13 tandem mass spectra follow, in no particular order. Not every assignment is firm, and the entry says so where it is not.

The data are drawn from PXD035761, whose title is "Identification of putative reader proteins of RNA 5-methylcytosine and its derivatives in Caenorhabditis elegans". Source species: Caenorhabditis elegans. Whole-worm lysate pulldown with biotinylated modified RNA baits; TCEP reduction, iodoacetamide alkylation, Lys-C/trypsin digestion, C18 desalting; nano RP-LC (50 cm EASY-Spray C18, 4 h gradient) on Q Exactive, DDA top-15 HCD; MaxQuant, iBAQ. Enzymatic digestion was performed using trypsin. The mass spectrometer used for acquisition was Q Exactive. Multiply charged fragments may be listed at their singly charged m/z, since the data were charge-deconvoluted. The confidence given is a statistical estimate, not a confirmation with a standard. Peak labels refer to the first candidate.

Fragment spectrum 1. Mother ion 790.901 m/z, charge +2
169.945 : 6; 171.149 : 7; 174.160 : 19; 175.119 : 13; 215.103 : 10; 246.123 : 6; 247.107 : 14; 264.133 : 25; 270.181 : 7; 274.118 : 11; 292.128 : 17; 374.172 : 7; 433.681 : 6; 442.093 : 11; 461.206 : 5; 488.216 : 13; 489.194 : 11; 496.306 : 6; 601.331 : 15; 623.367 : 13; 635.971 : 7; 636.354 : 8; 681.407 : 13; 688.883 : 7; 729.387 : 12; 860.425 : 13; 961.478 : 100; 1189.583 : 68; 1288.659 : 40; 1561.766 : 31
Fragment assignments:
175.119: y1
215.103: int. VN(deam)
264.133: a2
274.118: b2-H2O
292.128: b2
374.172: b3-NH3
461.206: int. N(deam)ITM
488.216: b4-H2O
489.194: b4-NH3
601.331: y5
729.387: y6
860.425: y7
961.478: y8
1189.583: y10
1288.659: y11
Top candidate: QYVN(deam)ITMQSPIER at M+1
Estimated confidence: probable, 90%
Theoretical neutral mass: 1578.7712 Da; Matched intensity: 69%; Bond coverage: 7 of 12; Order not shown by the fragments: Q1-Y2, N4-I5, S9-E12

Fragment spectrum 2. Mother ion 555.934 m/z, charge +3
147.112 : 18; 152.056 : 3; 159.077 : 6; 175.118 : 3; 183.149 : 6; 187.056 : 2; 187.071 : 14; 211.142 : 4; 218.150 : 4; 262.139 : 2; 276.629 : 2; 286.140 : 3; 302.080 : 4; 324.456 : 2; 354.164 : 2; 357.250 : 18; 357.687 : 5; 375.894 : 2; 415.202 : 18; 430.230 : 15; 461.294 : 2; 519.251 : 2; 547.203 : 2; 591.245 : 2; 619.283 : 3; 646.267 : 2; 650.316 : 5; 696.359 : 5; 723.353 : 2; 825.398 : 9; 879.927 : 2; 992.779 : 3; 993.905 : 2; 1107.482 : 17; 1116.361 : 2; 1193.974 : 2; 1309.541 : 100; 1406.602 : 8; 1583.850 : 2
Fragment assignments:
147.112: y1
183.149: int. PI-CO
211.142: int. PI
357.250: y3
357.687: b5 2+
415.202: b6 2+
646.267: b10-H2O 2+
696.359: b5-H2O
1107.482: b8
1309.541: b10
1406.602: b11
Top candidate: (+26)-RRPYDDYDSDPIK
Estimated confidence: probable, 85%
Next best: something unlisted, outside chance, 15%
Theoretical neutral mass: 1664.7794 Da; Matched intensity: 66%; Bond coverage: 6 of 12; Order not shown by the fragments: R1-D5, Y7-D8, S9-D10

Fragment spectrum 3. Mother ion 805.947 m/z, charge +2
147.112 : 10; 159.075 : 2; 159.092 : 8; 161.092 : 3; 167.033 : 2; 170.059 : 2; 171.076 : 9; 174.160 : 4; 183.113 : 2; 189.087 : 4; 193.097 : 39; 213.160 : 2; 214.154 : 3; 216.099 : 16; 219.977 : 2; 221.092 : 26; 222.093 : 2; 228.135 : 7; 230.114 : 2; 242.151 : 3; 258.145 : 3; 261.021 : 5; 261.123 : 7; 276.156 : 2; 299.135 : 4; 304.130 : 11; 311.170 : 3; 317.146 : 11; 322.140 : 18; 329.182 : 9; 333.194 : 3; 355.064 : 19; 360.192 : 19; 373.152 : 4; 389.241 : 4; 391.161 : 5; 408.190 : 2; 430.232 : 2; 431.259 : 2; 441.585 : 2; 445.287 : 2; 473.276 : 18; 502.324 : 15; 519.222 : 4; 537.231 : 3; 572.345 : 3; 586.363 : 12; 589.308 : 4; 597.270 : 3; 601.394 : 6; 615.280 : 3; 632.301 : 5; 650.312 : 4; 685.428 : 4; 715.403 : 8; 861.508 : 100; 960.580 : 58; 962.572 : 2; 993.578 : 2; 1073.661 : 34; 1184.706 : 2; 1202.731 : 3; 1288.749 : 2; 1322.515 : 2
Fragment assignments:
147.112: y1
161.092: int. TS-CO
171.076: int. TS-H2O
189.087: int. TS
193.097: a2
213.160: int. IV
214.154: int. QI-CO
216.099: int. SQ
221.092: b2
242.151: int. QI
258.145: y2-H2O
261.123: int. PY
276.156: y2
299.135: int. TSQ-H2O
304.130: b3-H2O
311.170: int. SQI-H2O
317.146: int. TSQ
322.140: b3
329.182: int. SQI
360.192: int. VPY
389.241: y3
391.161: b4-H2O
430.232: int. TSQI
431.259: y7 2+
473.276: int. IVPY
502.324: y4
519.222: b5-H2O
537.231: b5
586.363: int. PYVLL
601.394: y5
632.301: b6-H2O
650.312: b6
715.403: int. PYVLLE
861.508: y7
960.580: y8
1073.661: y9
1288.749: y11
Top candidate: GYTSQIVPYVLLEK at M+1
Estimated confidence: secure, 99%
Theoretical neutral mass: 1608.8763 Da; Matched intensity: 84%; Bond coverage: 10 of 13; Order not shown by the fragments: G1-Y2, S4-Q5, P8-Y9

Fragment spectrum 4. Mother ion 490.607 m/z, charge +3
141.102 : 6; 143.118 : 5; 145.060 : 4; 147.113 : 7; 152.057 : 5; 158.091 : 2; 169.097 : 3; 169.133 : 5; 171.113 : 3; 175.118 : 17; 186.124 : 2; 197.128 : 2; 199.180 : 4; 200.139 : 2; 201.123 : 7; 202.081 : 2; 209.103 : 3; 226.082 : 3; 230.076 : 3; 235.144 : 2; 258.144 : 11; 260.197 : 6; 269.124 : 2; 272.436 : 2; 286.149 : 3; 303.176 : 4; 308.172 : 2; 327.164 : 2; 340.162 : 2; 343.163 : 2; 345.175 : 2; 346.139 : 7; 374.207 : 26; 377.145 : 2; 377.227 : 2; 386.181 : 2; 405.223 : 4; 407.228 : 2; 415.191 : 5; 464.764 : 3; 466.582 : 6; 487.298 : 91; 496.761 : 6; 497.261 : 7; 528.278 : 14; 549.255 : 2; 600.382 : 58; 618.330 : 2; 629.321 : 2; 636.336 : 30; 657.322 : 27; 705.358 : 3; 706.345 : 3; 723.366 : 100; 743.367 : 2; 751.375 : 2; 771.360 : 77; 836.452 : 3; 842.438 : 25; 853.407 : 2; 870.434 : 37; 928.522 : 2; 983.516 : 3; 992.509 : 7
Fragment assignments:
158.091: y1-NH3
175.118: y1
269.124: b2-NH3
286.149: b2
303.176: y2
343.163: int. Q(deam)NV
386.181: b6 2+
415.191: b3
487.298: y4
528.278: b4
600.382: y5
629.321: a5
657.322: b5
743.367: a6
771.360: b6
842.438: a7
853.407: b7-NH3
870.434: b7
983.516: b8
Top candidate: REELQ(deam)NVIIAQR
Estimated confidence: probable, 95%
Theoretical neutral mass: 1468.7998 Da; Matched intensity: 54%; Bond coverage: 9 of 11; Order not shown by the fragments: R1-E2, I9-A10

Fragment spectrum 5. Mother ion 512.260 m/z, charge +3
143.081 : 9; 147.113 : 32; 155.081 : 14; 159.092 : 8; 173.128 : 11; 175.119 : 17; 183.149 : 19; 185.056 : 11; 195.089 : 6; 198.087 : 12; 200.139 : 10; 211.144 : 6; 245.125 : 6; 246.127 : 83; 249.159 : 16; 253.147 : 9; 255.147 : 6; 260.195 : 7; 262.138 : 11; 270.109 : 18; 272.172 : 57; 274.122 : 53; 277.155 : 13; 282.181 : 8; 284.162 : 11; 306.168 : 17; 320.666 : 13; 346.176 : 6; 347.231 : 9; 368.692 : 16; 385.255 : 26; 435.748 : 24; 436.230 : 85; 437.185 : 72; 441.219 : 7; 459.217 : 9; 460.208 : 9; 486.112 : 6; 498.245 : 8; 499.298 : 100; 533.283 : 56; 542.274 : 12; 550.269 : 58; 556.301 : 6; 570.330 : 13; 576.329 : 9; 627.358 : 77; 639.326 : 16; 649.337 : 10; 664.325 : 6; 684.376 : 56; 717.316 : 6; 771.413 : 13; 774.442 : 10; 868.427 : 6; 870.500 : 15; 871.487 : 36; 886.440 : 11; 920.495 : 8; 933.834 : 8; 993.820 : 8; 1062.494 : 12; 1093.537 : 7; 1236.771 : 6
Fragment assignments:
175.119: y1
183.149: int. LP-CO
211.144: int. LP
246.127: a2
255.147: y2-NH3
272.172: y2
274.122: b2
277.155: y5-NH3 2+
385.255: y3
437.185: b3
499.298: y4
550.269: b4
570.330: y5
627.358: y6
649.337: b5
684.376: y7
771.413: y8
868.427: y9-H2O
886.440: y9
Top candidate: C(cam)IYLVDSGGANLPR
Estimated confidence: secure, 99%
Theoretical neutral mass: 1533.7610 Da; Matched intensity: 53%; Bond coverage: 12 of 13; Peptide ends: one end was not made by the enzyme; Order not shown by the fragments: C1-I2

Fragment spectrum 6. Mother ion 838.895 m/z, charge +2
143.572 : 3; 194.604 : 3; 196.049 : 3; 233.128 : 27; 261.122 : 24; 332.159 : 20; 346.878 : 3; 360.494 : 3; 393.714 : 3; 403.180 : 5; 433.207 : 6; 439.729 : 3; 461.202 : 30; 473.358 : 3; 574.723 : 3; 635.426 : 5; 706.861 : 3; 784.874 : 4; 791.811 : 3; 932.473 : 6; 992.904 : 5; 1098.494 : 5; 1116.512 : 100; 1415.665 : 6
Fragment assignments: nothing assigned
Top candidate: no peptide assigned

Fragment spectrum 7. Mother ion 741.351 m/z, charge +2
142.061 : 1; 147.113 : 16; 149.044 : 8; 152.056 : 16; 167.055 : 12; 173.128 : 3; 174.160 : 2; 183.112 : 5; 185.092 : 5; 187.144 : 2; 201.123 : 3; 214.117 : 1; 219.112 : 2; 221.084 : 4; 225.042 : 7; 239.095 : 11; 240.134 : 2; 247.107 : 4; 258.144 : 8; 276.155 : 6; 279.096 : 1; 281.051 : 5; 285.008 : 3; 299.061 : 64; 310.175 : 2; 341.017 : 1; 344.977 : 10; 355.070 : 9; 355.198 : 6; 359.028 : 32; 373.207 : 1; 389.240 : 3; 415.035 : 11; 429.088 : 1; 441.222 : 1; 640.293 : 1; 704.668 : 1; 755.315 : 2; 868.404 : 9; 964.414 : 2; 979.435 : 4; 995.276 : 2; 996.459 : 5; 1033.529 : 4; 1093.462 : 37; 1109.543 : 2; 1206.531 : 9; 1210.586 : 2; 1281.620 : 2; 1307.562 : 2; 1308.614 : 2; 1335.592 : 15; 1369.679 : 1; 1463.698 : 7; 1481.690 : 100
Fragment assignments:
147.113: y1
219.112: a2
247.107: b2
258.144: y2-H2O
276.155: y2
389.240: y3
964.414: b8
1033.529: y8
1093.462: b9
1335.592: b11
1481.690: precursor
Top candidate: (+26)-YGSDDRLMELEK
Estimated confidence: probable, 90%
Theoretical neutral mass: 1480.6868 Da; Matched intensity: 41%; Bond coverage: 6 of 11; Order not shown by the fragments: Y1-G2, S3-D4, D5-M8

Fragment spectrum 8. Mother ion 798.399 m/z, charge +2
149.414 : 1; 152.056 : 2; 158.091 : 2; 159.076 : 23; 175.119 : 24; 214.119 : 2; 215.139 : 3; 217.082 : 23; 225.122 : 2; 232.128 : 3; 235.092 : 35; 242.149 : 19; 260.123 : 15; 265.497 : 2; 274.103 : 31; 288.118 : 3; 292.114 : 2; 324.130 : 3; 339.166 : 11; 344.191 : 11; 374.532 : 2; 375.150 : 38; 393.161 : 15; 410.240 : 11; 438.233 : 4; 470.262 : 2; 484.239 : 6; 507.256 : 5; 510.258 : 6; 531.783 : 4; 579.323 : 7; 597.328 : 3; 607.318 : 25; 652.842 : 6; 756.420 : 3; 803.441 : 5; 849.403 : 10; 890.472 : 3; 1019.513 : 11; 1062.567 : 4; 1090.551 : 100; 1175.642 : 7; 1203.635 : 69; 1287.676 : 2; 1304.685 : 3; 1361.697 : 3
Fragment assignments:
159.076: int. TG
215.139: int. IT
217.082: y2-H2O
225.122: b2-NH3
235.092: y2
242.149: b2
260.123: int. TGT
274.103: y3-H2O
288.118: int. SEA
292.114: y3
375.150: y4-H2O
393.161: y4
470.262: b4
484.239: int. PVSEA
510.258: b9 2+
579.323: a5
607.318: b5
652.842: b12 2+
803.441: b7
890.472: b8
1019.513: b9
1090.551: b10
1175.642: a11
1203.635: b11
1304.685: b12
1361.697: b13
Top candidate: LQVEHPVSEAITGTD
Estimated confidence: secure, 99%
Theoretical neutral mass: 1594.7839 Da; Matched intensity: 81%; Bond coverage: 10 of 14; Peptide ends: one end was not made by the enzyme; Order not shown by the fragments: L1-Q2, V3-E4, P6-V7, T14-D15

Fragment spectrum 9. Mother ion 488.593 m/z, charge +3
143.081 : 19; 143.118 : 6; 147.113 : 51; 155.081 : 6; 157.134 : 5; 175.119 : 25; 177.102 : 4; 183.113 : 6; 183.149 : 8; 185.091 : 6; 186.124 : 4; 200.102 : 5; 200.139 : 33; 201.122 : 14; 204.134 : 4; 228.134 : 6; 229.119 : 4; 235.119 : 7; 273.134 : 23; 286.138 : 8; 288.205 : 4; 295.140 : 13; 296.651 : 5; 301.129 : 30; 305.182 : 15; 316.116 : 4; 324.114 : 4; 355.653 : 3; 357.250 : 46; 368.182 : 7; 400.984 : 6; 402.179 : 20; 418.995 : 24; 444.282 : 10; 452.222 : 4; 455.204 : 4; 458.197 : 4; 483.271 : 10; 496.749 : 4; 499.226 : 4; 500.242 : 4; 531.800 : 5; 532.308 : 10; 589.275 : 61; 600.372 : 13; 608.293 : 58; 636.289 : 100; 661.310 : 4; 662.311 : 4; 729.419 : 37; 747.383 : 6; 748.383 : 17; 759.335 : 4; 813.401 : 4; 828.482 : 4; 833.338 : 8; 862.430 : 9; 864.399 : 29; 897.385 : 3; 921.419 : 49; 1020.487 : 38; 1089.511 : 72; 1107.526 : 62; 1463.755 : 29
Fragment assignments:
147.113: y1
185.091: int. SP
201.122: int. VE-CO
229.119: int. VE
235.119: int. PH
273.134: a2
286.138: int. VEG
301.129: b2
357.250: y3
368.182: b6 2+
402.179: b3
444.282: y4
483.271: y9 2+
499.226: b4
531.800: y10 2+
600.372: y6
608.293: a5
636.289: b5
729.419: y7
828.482: y8
864.399: b7
921.419: b8
1020.487: b9
1089.511: b10-H2O
1107.526: b10
1463.755: precursor
Top candidate: HYTPHVEGVSPLK
Estimated confidence: secure, 99%
Theoretical neutral mass: 1462.7569 Da; Matched intensity: 67%; Bond coverage: 10 of 12; Peptide ends: one end was not made by the enzyme; Order not shown by the fragments: H1-Y2, P11-L12

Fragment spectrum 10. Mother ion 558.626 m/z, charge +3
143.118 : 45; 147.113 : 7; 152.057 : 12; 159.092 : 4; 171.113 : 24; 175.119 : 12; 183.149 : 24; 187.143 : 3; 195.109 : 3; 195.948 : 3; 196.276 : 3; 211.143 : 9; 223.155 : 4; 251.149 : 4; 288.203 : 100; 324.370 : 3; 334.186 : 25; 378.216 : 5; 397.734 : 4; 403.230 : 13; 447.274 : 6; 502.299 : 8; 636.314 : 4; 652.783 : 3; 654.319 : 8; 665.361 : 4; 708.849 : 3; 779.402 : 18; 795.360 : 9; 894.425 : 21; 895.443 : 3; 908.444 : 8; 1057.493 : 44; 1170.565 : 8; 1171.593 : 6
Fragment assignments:
143.118: a2
171.113: b2
175.119: y1
223.155: int. HL-CO
251.149: int. HL
288.203: y2
334.186: int. PVH
403.230: y3
447.274: int. PVHL
502.299: y4
654.319: y10 2+
665.361: y5
779.402: y6
894.425: y7
1057.493: y8
1170.565: y9
Top candidate: VAPVHLYN(deam)NYVDIR
Estimated confidence: secure, 98%
Theoretical neutral mass: 1672.8573 Da; Matched intensity: 75%; Bond coverage: 11 of 13; Order not shown by the fragments: V1-A2, P3-V4

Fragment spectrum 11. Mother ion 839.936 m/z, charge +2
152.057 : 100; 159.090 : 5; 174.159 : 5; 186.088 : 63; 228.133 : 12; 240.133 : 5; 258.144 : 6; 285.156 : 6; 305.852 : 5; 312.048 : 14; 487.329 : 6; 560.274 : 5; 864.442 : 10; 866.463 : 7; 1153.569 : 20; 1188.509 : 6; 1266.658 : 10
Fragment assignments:
186.088: b2
228.133: int. QV
258.144: y2-NH3
285.156: b3
487.329: y4
866.463: y7
1153.569: y10
1266.658: y11
Top candidate: GQVQLSAEESYIVQK
Estimated confidence: probable, 90%
Theoretical neutral mass: 1677.8574 Da; Matched intensity: 45%; Bond coverage: 6 of 14; Order not shown by the fragments: G1-Q2, S6-E8, E9-Y11, I12-K15

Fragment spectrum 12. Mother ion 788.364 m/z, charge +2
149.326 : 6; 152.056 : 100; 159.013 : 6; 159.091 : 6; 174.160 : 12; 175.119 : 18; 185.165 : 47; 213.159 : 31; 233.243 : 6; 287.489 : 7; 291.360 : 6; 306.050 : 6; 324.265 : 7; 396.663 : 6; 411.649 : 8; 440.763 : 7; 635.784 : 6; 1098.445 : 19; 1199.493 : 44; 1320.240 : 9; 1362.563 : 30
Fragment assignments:
175.119: y1
185.165: a2
213.159: b2
1098.445: y9
1199.493: y10
1362.563: y11
Top candidate: VLYTGDFSC(cam)LEDR at M+1
Estimated confidence: probable, 90%
Theoretical neutral mass: 1573.7083 Da; Matched intensity: 49%; Bond coverage: 4 of 12; Order not shown by the fragments: V1-L2, G5-D12

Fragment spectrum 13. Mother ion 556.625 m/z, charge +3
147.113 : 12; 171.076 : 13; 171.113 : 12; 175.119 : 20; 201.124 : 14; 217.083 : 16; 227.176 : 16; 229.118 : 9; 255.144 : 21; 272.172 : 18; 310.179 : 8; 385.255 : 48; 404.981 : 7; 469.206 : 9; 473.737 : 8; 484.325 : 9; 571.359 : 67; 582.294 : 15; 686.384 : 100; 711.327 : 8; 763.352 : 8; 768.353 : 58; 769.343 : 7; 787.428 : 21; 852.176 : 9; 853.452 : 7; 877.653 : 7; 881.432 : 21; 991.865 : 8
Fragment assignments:
171.113: int. GL
175.119: y1
217.083: int. TD
255.144: a3
272.172: y2
385.255: y3
469.206: b5
484.325: y4
571.359: y5
582.294: b6
686.384: y6
711.327: b7
768.353: b8
787.428: y7
881.432: b9
Top candidate: KGD(-h2o)GEIEGLTDSVLPR
Estimated confidence: favoured, 75%
Next best: KGDGE(-h2o)IEGLTDSVLPR, outside chance, 10%; something unlisted, outside chance, 15%